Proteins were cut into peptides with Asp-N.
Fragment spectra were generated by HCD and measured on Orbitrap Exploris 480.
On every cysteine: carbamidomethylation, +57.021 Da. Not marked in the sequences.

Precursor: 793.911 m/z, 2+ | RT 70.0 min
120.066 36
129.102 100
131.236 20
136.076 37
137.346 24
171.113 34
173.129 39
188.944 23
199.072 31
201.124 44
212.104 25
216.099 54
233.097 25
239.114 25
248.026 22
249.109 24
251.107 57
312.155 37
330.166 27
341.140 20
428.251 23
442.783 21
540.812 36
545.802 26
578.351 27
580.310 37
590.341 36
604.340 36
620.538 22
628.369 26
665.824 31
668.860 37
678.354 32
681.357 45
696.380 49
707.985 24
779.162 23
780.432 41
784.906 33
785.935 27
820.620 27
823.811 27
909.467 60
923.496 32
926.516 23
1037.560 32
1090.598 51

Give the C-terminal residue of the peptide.
Residue: threonine (T).

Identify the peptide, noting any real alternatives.
LSELHTVEKAVEMT
Est. probability: 0.99
Other candidates: none found

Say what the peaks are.
120.066 is y1; 251.107 is y2; 678.354 is y6; 201.124 is b2; 330.166 is b3; 580.310 is b5; 681.357 is b6; 780.432 is b7; 909.467 is b8; 1037.560 is b9; 604.340 is b11 2+; 668.860 is b12 2+; 233.097 is y2-H2O; 312.155 is b3-H2O; 1090.598 is b10-H2O; 545.802 is b10-H2O 2+; 173.129 is a2; 784.906 is precursor-H2O 2+; 171.113 is internal AV; 239.114 is internal HT; 428.251 is internal VEKA

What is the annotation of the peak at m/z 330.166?
Identity of m/z 330.166: b3 - the first 3 residues (LSE), charge 1+.

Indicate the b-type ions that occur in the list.
b2, b3, b5, b6, b7, b8, b9, b11 and b12.

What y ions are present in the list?
y1, y2 and y6.